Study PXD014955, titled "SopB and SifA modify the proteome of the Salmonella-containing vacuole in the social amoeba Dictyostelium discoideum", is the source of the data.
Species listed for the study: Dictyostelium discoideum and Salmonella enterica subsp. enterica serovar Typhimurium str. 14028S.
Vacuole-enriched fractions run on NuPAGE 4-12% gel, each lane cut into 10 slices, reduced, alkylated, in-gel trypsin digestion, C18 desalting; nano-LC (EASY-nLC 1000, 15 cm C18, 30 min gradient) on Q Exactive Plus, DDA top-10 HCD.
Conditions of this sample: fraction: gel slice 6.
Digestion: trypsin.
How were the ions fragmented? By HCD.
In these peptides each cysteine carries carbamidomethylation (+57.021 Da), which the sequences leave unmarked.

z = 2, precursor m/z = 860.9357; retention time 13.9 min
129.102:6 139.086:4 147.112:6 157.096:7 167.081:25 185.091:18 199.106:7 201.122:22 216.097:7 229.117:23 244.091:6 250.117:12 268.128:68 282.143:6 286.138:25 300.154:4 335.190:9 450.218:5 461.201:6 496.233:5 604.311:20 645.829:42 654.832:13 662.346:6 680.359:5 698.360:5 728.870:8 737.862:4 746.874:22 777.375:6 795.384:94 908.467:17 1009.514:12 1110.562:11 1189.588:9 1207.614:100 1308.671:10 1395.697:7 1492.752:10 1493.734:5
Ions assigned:
  147.112 y1
  335.190 y3
  450.218 y4
  795.384 y7
  908.467 y8
  1009.514 y9
  1110.562 y10
  1207.614 y11
  604.311 y11^2
  1308.671 y12
  654.832 y12^2
  1395.697 y13
  1492.752 y14
  746.874 y14^2
  229.117 b2
  129.102 y1-H2O
  777.375 y7-H2O
  645.829 y12-H2O^2
  496.233 b5-H2O
  201.122 a2
  157.096 internal-PS-CO
  167.081 internal-PS-H2O
  185.091 internal-PS
  199.106 internal-TP
  268.128 internal-PST-H2O
  282.143 internal-TPT-H2O
  286.138 internal-PST
  300.154 internal-TPT
  461.201 internal-PTFD
Proposed sequence: VEPSTPTTLPTFDSTK (prob. 99%)
Modifications: none | Formula: C76H121N17O28 | Error: +0.1 ppm | Matched intensity: 89% | Cleavages seen: 11 of 15 | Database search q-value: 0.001 | Source protein: Endothelial monocyte-activating polypeptide II pro-EMAP II family protein (DDB_G0291926, Q54DX3) | Protein positions: 13-28 | Taxon: Dictyostelium discoideum | Observed mass: 1719.857 Da